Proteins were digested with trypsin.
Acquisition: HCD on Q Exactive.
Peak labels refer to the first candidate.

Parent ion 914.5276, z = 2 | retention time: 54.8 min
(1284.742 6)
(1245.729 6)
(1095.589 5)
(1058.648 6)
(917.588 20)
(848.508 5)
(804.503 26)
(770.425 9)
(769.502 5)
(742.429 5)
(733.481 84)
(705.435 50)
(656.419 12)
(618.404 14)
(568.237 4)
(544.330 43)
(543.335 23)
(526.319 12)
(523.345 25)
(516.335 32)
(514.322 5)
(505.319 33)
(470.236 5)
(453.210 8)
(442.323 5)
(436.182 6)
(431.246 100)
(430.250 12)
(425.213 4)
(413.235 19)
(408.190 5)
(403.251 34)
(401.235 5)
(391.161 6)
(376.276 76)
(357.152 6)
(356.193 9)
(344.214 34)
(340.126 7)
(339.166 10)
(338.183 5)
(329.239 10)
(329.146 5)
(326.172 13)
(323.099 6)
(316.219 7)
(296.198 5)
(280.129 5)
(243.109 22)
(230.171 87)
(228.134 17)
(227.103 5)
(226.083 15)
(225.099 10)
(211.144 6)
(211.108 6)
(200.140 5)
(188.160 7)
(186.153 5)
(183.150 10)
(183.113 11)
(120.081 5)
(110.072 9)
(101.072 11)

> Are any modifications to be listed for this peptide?
Yes, it has a TMT 6/10/11-plex tag on K14.

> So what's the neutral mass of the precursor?
1827.041 Da, from (m/z − 1.00728) × 2.

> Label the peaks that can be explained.
- 376.276: y1
- 505.319: y2
- 618.404: y3
- 705.435: y4
- 804.503: y5
- 917.588: y6
- 1245.729: y9
- 228.134: b2
- 356.193: b3
- 470.236: b4
- 211.108: b2-NH3
- 338.183: b3-H2O
- 339.166: b3-NH3
- 453.210: b4-NH3
- 200.140: a2
- 329.146: int NDV
- 357.152: int NQN
- 101.072: imm. Q
- 230.171: intact tag

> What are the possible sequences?
LNQNLNDVLVSLEK[+229.1629]
ID confidence: confident

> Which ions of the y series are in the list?
y1, y2, y3, y4, y5, y6 and y9.

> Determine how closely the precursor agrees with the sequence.
The theoretical value, m/z 914.5225, yields a relative error of +5.6 ppm.

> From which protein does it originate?
Myc box-dependent-interacting protein 1 (Bin1, O08539), residues 259 to 272.